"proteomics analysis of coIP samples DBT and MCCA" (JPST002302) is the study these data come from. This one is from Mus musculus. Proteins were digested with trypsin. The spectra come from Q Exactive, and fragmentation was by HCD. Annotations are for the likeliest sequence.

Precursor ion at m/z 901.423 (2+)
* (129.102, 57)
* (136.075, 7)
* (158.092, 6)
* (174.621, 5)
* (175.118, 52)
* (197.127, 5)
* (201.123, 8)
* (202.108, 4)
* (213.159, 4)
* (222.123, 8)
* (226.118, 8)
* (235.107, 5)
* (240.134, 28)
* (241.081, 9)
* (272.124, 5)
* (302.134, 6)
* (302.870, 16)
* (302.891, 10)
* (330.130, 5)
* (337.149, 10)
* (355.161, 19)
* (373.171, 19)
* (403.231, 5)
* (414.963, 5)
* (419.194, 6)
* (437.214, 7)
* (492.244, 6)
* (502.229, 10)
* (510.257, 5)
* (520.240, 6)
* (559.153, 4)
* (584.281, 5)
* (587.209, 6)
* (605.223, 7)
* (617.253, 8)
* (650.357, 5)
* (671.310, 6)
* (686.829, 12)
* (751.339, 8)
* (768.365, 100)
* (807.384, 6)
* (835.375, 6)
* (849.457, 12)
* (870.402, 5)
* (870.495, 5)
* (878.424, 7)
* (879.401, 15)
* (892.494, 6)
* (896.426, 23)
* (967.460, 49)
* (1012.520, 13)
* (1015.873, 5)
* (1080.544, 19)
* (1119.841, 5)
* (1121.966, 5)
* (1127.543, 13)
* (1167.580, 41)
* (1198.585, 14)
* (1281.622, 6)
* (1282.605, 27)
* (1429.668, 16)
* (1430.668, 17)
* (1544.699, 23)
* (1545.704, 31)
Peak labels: 175.118: y1 +R | 437.214: y3 +FD | 584.281: y4 +F | 671.310: y5 +S | 768.365: y6 +P | 896.426: y7 +Q | 967.460: y8 +A | 1080.544: y9 +L | 1167.580: y10 +S | 1282.605: y11 +D | 1429.668: y12 +F | 1544.699: y13 +D | 373.171: b3 +EKD | 520.240: b4 +F | 835.375: b7 +DSL | 158.092: y1-NH3 | 751.339: y6-NH3 | 879.401: y7-NH3 | 240.134: b2-H2O | 355.161: b3-H2O | 502.229: b4-H2O | 617.253: b5-H2O | 492.244: a4 | 807.384: a7 | 201.123: internal SL | 226.118: internal QP | 235.107: internal SF | 1430.668: y12 isotope | 1545.704: y13 isotope
Peptide call: EKDFDSLAQPSFFDR 99%
Molecular formula: C81H116N20O27
Theoretical neutral mass: 1800.8319 Da
Explained intensity: 65%
Cleavages seen: 12 of 14
Source protein: Collagen alpha-2(VI) chain (Col6a2, Q02788)
Location: 1014-1028
Species: Mus musculus